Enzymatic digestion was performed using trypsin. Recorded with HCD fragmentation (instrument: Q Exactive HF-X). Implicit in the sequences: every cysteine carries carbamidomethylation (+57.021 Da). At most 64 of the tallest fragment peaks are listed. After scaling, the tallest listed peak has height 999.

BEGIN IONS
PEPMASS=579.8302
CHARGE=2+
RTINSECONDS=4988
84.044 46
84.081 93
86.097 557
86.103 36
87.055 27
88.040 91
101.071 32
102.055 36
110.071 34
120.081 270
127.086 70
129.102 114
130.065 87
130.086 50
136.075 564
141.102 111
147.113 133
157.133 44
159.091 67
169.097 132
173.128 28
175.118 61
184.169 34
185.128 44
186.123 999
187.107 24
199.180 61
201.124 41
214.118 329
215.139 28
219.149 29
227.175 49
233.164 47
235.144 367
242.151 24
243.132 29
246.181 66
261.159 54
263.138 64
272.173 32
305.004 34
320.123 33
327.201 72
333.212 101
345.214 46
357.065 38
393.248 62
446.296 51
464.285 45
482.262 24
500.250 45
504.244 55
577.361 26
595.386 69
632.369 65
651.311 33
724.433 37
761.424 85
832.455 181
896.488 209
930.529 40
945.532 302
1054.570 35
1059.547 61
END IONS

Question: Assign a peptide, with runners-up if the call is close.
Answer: NVLAEWLSVK
Confidence: 99%

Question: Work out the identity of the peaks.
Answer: 186.123 [a2], 86.097 [L/I immonium], 214.118 [b2], 945.532 [y8], 832.455 [y7], 147.113 [y1], 169.097 [SV-H2O internal], 129.102 [y1-H2O], 333.212 [y3], 84.081 [K-NH3 immonium], 761.424 [y6], 327.201 [b3], 159.091 [W immonium], 246.181 [y2], 632.369 [y5], 446.296 [y4], 130.086 [y1-NH3], 84.044 [E-H2O immonium], 500.250 [LAEW internal], 157.133 [LA-CO internal], 185.128 [LA internal], 201.124 [LS internal], 102.055 [E immonium], 173.128 [LS-CO internal], 87.055 [a1], 187.107 [SV internal]

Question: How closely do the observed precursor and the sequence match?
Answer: m/z (calc) = 579.8295; error = +1.2 ppm.

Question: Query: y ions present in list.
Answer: y1, y2, y3, y4, y5, y6, y7 and y8.